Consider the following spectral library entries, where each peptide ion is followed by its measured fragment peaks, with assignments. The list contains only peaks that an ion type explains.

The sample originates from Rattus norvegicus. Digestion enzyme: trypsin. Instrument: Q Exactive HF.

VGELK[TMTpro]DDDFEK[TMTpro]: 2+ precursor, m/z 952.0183
Mz 286.140 Int 1.7 b3
Mz 305.214 Int 6.1 intact tag
Mz 451.320 Int 10.8 y1
Mz 580.362 Int 4.5 y2
Mz 727.431 Int 15.3 y3
Mz 803.531 Int 1.6 a5
Mz 831.525 Int 9.1 b5
Mz 842.457 Int 10.4 y4
Mz 946.553 Int 12.3 b6
Mz 957.484 Int 9.9 y5
Mz 1054.498 Int 1.4 y6-H2O
Mz 1061.580 Int 11.9 b7
Mz 1072.512 Int 9.4 y6
Mz 1176.607 Int 18.1 b8
Mz 1323.676 Int 5.2 b9
Mz 1424.719 Int 1.8 a10
Mz 1452.718 Int 10.0 b10
Mz 1504.814 Int 5.3 y7
Mz 1617.897 Int 6.3 y8
Mz 1746.937 Int 2.9 y9
Mz 1803.962 Int 5.1 y10
Mz 1903.029 Int 100.0 parent
Est. probability: 99%

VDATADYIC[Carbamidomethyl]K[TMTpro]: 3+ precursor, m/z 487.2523
Mz 136.076 Int 47.3 immonium Y
Mz 145.097 Int 4.0 internal AT-CO
Mz 155.081 Int 2.6 internal AT-H2O
Mz 173.092 Int 7.4 internal AT
Mz 187.071 Int 3.1 internal DA
Mz 187.108 Int 6.6 a2
Mz 215.103 Int 11.7 b2
Mz 226.163 Int 2.7 y1²⁺
Mz 251.102 Int 5.0 internal DY-CO
Mz 270.109 Int 7.9 internal DAT-H2O
Mz 279.097 Int 4.5 internal DY
Mz 286.140 Int 6.4 b3
Mz 288.119 Int 17.1 internal DAT
Mz 305.214 Int 13.1 intact tag
Mz 350.135 Int 5.4 internal ADY
Mz 359.156 Int 9.5 internal DATA
Mz 369.177 Int 4.8 b4-H2O
Mz 387.187 Int 4.5 b4
Mz 440.214 Int 2.6 b5-H2O
Mz 451.183 Int 2.6 internal TADY
Mz 451.320 Int 53.6 y1
Mz 555.241 Int 5.7 b6-H2O
Mz 573.252 Int 9.0 b6
Mz 594.323 Int 6.5 y2-NH3
Mz 611.350 Int 100.0 y2
Mz 718.305 Int 3.2 b7-H2O
Mz 724.435 Int 7.1 y3
Est. probability: 99%

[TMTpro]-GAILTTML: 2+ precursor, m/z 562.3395
Mz 175.108 Int 1.2 internal TT-CO
Mz 185.092 Int 9.0 internal TT-H2O
Mz 197.128 Int 7.7 internal LT-H2O
Mz 203.103 Int 1.1 internal TT
Mz 205.100 Int 7.9 internal TM-CO
Mz 215.139 Int 2.2 internal LT
Mz 233.095 Int 4.1 internal TM
Mz 263.142 Int 10.4 y2
Mz 305.214 Int 1.7 intact tag
Mz 405.278 Int 2.7 a2
Mz 433.273 Int 32.1 b2
Mz 518.362 Int 8.2 a3
Mz 546.357 Int 100.0 b3
Mz 631.446 Int 3.4 a4
Mz 659.441 Int 41.4 b4
Mz 732.493 Int 1.5 a5
Mz 742.478 Int 40.1 b5-H2O
Mz 760.489 Int 14.7 b5
Mz 833.541 Int 1.8 a6
Mz 843.525 Int 24.2 b6-H2O
Mz 861.536 Int 5.9 b6
Est. probability: 98%

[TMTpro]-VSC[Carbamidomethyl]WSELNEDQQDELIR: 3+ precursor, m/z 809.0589
Mz 159.092 Int 87.2 immonium W
Mz 175.119 Int 51.6 y1
Mz 199.071 Int 15.5 internal SE-H2O
Mz 216.098 Int 7.2 internal NE-CO
Mz 217.082 Int 12.8 internal SE
Mz 228.134 Int 8.0 internal LN
Mz 244.093 Int 15.0 internal NE
Mz 288.203 Int 17.0 y2
Mz 305.214 Int 16.7 intact tag
Mz 376.288 Int 8.4 a1
Mz 401.287 Int 18.7 y3
Mz 404.283 Int 41.6 b1
Mz 473.305 Int 7.4 b2-H2O
Mz 491.315 Int 24.6 b2
Mz 530.330 Int 36.7 y4
Mz 623.352 Int 15.3 a3
Mz 633.335 Int 15.1 b3-H2O
Mz 645.357 Int 31.4 y5
Mz 651.346 Int 100.0 b3
Mz 756.390 Int 8.9 y6-NH3
Mz 773.415 Int 36.1 y6
Mz 837.425 Int 52.8 b4
Mz 884.448 Int 26.4 y7-NH3
Mz 901.474 Int 58.9 y7
Mz 906.445 Int 37.9 b5-H2O
Mz 924.456 Int 37.0 b5
Mz 999.475 Int 7.8 y8-NH3
Mz 1016.501 Int 70.3 y8
Mz 1025.502 Int 16.3 a6
Mz 1035.489 Int 22.5 b6-H2O
Mz 1053.500 Int 89.5 b6
Mz 1127.533 Int 16.3 y9-H2O
Mz 1145.544 Int 45.5 y9
Mz 1166.579 Int 17.4 b7
Mz 1242.561 Int 23.6 y10-NH3
Mz 1259.587 Int 83.3 y10
Mz 1355.643 Int 9.8 y11-NH3
Mz 1372.670 Int 27.5 y11
Mz 1409.669 Int 10.3 b9
Mz 1501.713 Int 9.8 y12
Mz 1588.745 Int 7.0 y13
Est. probability: 99%

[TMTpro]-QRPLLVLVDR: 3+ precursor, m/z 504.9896
Mz 112.087 Int 7.0 immonium R-NH3
Mz 158.092 Int 5.7 y1-NH3
Mz 175.119 Int 49.8 y1
Mz 273.119 Int 5.8 y2-NH3
Mz 305.214 Int 5.2 intact tag
Mz 372.188 Int 2.6 y3-NH3
Mz 389.214 Int 3.6 y3
Mz 433.273 Int 4.4 b1
Mz 502.298 Int 8.8 y4
Mz 561.379 Int 3.5 a2
Mz 572.347 Int 11.9 b2-NH3
Mz 589.374 Int 7.3 b2
Mz 601.366 Int 14.0 y5
Mz 669.400 Int 7.2 b3-NH3
Mz 669.926 Int 11.1 b9²⁺
Mz 714.451 Int 14.0 y6
Mz 782.485 Int 7.1 b4-NH3
Mz 827.537 Int 6.2 y7
Mz 884.599 Int 2.8 a5
Mz 912.594 Int 6.1 b5
Mz 924.587 Int 44.9 y8
Mz 983.668 Int 5.0 a6
Mz 1011.663 Int 13.7 b6
Mz 1063.664 Int 8.5 y9-NH3
Mz 1096.753 Int 4.8 a7
Mz 1124.746 Int 15.7 b7
Mz 1223.816 Int 4.1 b8
Mz 1512.954 Int 100.0 parent
Est. probability: 99%